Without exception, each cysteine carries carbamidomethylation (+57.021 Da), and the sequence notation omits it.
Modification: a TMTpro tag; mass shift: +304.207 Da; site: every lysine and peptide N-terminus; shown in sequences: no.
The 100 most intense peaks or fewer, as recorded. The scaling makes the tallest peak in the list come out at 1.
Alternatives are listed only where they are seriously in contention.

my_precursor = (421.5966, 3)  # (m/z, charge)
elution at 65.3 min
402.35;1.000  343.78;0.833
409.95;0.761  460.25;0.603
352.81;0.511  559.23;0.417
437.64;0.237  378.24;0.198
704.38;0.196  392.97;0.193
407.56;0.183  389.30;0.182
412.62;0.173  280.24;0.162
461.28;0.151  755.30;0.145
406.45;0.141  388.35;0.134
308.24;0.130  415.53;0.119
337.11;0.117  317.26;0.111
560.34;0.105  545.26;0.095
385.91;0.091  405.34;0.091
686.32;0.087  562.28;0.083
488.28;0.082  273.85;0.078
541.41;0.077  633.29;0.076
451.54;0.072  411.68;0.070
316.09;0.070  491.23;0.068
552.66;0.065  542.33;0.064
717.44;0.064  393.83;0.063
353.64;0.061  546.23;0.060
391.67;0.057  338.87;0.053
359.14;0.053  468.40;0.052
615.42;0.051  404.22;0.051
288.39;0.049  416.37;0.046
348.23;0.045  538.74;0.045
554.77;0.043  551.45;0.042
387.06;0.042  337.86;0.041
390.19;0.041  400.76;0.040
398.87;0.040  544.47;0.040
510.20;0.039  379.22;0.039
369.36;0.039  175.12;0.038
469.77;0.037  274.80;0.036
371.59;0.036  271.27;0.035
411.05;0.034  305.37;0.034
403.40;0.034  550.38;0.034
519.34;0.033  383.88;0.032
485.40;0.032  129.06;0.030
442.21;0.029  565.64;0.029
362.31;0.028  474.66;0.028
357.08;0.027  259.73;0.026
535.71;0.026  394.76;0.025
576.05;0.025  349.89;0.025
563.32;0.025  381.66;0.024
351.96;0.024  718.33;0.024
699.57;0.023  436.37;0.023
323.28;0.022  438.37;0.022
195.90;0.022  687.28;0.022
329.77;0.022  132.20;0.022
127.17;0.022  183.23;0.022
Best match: IQSAVATLR (confident)
Chemical formula: C49[13C]7H100N14[15N]2O16; Bonds covered: 7 of 8; Protein match: Serine hydroxymethyltransferase, cytosolic (Shmt1, P50431); Residues: 452-460; Species: Mus musculus; Residues the ladder does not order: I1-Q2
Assigned peaks:
175.12: y1
280.24: y5++
343.78: b4-H2O++
352.81: b4++
389.30: y3
402.35: b5++
415.53: prec-H2O+++
437.64: b6++
460.25: y4
461.28: y4 isotope
488.28: b7++
545.26: b8++
559.23: y5
560.34: y5 isotope
633.29: b3
686.32: b4-H2O
687.28: b4-H2O isotope
704.38: b4
717.44: y7
718.33: y7 isotope

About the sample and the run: Species: Mus musculus. Peptides were generated by digestion with trypsin. Fragmentation by CID; spectra measured on Orbitrap Eclipse. The fragment scans are low resolution (about ±0.5 m/z).